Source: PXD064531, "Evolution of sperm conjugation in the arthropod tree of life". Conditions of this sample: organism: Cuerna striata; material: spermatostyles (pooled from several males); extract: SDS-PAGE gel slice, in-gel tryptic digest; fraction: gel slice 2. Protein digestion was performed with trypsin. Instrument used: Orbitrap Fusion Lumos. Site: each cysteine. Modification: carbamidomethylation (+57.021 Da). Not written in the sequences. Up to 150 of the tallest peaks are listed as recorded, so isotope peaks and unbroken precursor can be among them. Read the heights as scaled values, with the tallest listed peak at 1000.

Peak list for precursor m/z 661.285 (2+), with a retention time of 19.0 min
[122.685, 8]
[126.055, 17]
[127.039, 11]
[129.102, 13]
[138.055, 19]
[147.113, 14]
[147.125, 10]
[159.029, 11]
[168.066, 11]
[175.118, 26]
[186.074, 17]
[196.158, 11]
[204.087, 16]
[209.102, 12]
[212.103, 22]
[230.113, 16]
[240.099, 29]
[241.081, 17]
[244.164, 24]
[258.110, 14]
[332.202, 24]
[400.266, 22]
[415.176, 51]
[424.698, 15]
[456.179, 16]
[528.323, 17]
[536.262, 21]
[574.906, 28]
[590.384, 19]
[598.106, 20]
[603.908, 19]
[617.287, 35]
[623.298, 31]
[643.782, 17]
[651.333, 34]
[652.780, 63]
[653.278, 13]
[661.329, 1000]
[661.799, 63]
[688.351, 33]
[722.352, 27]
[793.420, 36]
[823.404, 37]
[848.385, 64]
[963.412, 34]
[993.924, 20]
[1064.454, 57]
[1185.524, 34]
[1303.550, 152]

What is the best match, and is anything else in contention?
  QETDCCQRPK | 99%

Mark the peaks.
  129.10 y1-H2O
  147.11 y1
  230.11 a2
  240.10 b2-H2O
  241.08 b2-NH3
  244.16 y2
  258.11 b2
  400.27 y3
  424.70 y6++
  456.18 b4-H2O
  528.32 y4
  652.78 prec-NH3++
  653.28 prec-NH3++ iso1
  688.35 y5
  848.39 y6
  963.41 y7
  1064.45 y8